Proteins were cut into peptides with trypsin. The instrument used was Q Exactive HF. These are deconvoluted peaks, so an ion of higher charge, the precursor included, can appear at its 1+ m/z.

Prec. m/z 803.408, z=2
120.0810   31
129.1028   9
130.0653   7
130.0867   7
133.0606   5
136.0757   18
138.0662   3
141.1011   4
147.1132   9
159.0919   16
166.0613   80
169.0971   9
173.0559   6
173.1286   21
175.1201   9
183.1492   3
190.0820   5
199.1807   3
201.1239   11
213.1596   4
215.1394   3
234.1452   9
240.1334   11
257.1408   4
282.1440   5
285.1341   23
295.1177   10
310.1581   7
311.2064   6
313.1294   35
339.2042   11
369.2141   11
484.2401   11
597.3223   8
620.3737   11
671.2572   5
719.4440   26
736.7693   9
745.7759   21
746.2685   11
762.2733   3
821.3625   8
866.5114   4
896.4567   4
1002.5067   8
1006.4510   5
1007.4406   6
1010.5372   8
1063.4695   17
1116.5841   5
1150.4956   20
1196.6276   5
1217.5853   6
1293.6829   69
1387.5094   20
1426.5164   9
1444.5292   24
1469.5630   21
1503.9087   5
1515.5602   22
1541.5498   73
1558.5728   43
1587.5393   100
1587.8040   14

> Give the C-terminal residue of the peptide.
K (lysine).

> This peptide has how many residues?
It has 13 residues.

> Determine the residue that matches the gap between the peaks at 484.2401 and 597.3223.
gap=113.0822; residue=leucine or isoleucine (L/I); residue mass=113.0841

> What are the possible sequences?
(+27.99)-HFPSVNWLISYSK, probability 90%

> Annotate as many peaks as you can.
{"120.0810": "Imm-F", "129.1028": "y1-H2O", "130.0867": "y1-NH3", "136.0757": "Imm-Y", "138.0662": "a1", "147.1132": "y1", "159.0919": "Imm-W", "166.0613": "b1", "234.1452": "y2", "285.1341": "a2", "295.1177": "b2-H2O", "313.1294": "b2", "484.2401": "y4", "597.3223": "y5", "1010.5372": "y8", "1196.6276": "y10", "1293.6829": "y11"}

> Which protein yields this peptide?
V-type proton ATPase catalytic subunit A (VHA-A, O23654), residues 447 to 459 (not unique: other genes encoding it, 1).

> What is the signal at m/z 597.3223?
Ion: y5. m/z: 597.3223. Corresponds to the last 5 residues (ISYSK), charge 1+.